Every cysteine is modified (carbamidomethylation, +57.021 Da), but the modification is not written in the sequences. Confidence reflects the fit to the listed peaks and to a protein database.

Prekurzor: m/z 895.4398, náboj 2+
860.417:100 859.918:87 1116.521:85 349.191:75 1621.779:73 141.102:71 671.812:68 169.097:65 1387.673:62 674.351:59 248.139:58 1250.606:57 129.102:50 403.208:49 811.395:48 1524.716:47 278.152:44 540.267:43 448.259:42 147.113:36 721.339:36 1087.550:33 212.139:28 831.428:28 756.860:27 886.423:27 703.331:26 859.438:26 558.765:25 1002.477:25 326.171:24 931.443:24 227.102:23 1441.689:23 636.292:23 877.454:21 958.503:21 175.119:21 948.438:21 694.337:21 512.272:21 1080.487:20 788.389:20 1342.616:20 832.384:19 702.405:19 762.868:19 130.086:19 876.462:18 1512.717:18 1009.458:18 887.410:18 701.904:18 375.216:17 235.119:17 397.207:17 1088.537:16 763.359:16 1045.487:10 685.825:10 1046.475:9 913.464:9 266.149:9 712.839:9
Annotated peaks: y1 at 147.113; y2 at 278.152; y3 at 349.191; y4 at 448.259; y6 at 674.351; y7 at 788.389; y8 at 859.438; y9 at 958.503; y10 at 1087.550; y11 at 1250.606; y12 at 1387.673; y12++ at 694.337; y13 at 1524.716; y13++ at 762.868; y14 at 1621.779; y14++ at 811.395; y15++ at 859.918; b2 at 169.097; b3 at 266.149; b4 at 403.208; b5 at 540.267; b6 at 703.331; b8 at 931.443; b9 at 1002.477; b10 at 1116.521; b10++ at 558.765; b12 at 1342.616; b12++ at 671.812; b13 at 1441.689; b13++ at 721.339; b14 at 1512.717; b14++ at 756.860; y1-H2O at 129.102; y1-NH3 at 130.086; y12-NH3++ at 685.825; b3-H2O at 248.139; b13-NH3++ at 712.839; a2 at 141.102; a4 at 375.216; a5 at 512.272; prec-H2O++ at 886.423; int PE at 227.102; int PH at 235.119; int PEV at 326.171; int PEVA at 397.207; y15++ 13C at 860.417
Sequence: APPHHYEVANPEVAMK
Probability: 0.99
Alternatives: none
Modifications: none
Calculated mass: 1788.8617 Da
Bond coverage: 14 of 15
Measured neutral mass: 1788.865 Da
Residues the ladder does not order: P11-E12

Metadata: Organism: Nasonia vitripennis. Protease: trypsin. MS instrument: Q Exactive HF.